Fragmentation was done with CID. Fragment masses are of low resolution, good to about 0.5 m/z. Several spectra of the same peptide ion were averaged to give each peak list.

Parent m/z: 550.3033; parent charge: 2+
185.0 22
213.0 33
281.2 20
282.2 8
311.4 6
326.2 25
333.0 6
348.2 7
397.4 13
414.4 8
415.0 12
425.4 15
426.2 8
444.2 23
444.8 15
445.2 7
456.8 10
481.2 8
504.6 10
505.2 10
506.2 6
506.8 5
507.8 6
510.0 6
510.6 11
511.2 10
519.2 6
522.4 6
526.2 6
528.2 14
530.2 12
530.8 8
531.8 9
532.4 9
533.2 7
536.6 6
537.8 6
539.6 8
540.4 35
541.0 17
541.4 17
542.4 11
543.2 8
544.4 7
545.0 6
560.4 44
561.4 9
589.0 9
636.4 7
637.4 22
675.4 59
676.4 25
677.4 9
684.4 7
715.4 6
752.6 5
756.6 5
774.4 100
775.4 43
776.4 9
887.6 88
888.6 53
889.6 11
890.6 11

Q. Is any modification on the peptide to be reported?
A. No, nothing to report.

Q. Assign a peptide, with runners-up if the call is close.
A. {"VLIVDPDSNK": "99%"}

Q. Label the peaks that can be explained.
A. 213.0 = b2+; 326.2 = b3+; 348.2 = y3+; 397.4 = a4+; 425.4 = b4+; 444.2 = y8++; 522.4 = b5-H2O+; 540.4 = b5+; 560.4 = y5+; 561.4 = y5+ 13C; 637.4 = b6+; 675.4 = y6+; 676.4 = y6+ 13C; 752.6 = b7+; 774.4 = y7+; 775.4 = y7+ 13C; 887.6 = y8+; 888.6 = y8+ 13C

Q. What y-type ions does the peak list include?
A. y3, y5, y6, y7 and y8.